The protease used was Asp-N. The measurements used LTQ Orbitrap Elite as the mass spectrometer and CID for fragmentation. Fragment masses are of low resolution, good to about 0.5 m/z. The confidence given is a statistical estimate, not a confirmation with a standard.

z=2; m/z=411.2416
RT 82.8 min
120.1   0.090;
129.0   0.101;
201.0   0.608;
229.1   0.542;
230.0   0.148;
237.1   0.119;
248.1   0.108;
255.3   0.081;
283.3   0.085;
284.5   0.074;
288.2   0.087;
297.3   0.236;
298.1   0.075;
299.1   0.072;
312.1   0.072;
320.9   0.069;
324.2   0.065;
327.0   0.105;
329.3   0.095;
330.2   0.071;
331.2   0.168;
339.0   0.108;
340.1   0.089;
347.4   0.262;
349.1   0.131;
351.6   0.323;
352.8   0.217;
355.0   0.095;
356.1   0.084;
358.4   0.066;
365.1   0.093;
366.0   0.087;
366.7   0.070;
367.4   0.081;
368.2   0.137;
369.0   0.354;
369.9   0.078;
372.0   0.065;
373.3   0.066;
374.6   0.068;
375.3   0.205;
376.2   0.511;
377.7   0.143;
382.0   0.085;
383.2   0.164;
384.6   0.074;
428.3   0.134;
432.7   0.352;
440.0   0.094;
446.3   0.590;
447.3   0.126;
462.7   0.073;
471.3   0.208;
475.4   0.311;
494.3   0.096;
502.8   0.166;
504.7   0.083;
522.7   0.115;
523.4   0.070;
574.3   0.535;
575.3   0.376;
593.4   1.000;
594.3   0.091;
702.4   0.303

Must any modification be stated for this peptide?
No, there is none to report.

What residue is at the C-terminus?
Threonine (T)

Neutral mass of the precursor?
Subtract 1.00728 from the m/z and multiply the result by 2: 820.469 Da.

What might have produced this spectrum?
DLFVVKT
Confidence: secure
Could also be: n/a

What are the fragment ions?
248.1 = y2, 446.3 = y4, 593.4 = y5, 297.3 = y5(2+), 229.1 = b2, 376.2 = b3, 475.4 = b4, 574.3 = b5, 702.4 = b6, 329.3 = y3-18, 428.3 = y4-18, 201.0 = a2, 447.3 = y4 13C, 594.3 = y5 13C

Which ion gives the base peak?
m/z 593.4 corresponds to y5, i.e. the last 5 residues (FVVKT), charge 1+.

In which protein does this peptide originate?
Chromodomain helicase hrp1 (hrp1, Q9US25), residues 1203 to 1209.

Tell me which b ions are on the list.
b2, b3, b4, b5 and b6.